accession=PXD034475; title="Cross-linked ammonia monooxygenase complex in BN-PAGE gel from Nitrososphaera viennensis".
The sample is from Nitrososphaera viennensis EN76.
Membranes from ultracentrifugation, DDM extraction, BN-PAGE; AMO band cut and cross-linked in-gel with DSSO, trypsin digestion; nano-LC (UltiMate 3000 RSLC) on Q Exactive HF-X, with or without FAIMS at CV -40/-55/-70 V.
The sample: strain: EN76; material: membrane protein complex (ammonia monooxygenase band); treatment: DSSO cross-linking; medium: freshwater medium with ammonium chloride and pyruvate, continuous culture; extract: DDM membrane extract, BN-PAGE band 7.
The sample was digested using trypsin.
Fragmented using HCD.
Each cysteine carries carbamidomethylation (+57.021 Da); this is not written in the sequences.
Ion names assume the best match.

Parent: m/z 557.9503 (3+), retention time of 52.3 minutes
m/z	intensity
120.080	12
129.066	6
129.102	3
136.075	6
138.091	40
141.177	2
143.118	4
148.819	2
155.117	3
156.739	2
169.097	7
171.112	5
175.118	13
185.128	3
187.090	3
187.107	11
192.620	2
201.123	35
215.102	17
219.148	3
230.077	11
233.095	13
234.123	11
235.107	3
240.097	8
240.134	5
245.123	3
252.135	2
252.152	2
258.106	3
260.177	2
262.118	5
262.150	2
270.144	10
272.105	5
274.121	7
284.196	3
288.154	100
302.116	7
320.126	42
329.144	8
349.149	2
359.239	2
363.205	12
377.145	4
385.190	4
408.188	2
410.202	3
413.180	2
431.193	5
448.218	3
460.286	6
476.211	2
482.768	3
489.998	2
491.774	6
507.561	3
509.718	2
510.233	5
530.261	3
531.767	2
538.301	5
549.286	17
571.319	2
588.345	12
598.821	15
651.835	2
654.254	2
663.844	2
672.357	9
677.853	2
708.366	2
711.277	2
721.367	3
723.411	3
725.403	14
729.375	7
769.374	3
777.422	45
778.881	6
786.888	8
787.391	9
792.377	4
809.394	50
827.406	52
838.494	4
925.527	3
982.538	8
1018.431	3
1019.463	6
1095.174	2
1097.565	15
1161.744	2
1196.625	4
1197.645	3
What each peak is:
ion	m/z
y1 +R	175.12
y3 +AI	359.24
y4 +T	460.29
y5 +Q	588.35
y6 +H	725.40
y6^2	363.21
y7 +L	838.49
y8 +S	925.53
y9 +G	982.54
y9^2	491.77
y10 +D	1097.57
y10^2	549.29
y11 +V	1196.63
y11^2	598.82
y12^2 +F	672.36
y13^2 +N	729.38
y14^2 +D	786.89
b2 +VD	215.10
b3 +N	329.14
b4 +F	476.21
y5-NH3	571.32
y9-H2O^2	482.77
y12-NH3^2	663.84
a2	187.11
a4	448.22
int DNF	377.15
Imm-F	120.08
y14^2 M+1	787.39
Call: VDNFVDGSLHQTAIR
Match confidence: 0.99
Formula: C72H114N22O24
Theoretical neutral mass: 1670.8376 Da
Precursor error: -5.1 ppm
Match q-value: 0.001
Neutral mass: 1670.829 Da
Cleavage: one end was not made by the enzyme
Residues whose order the peaks leave open: A13-I14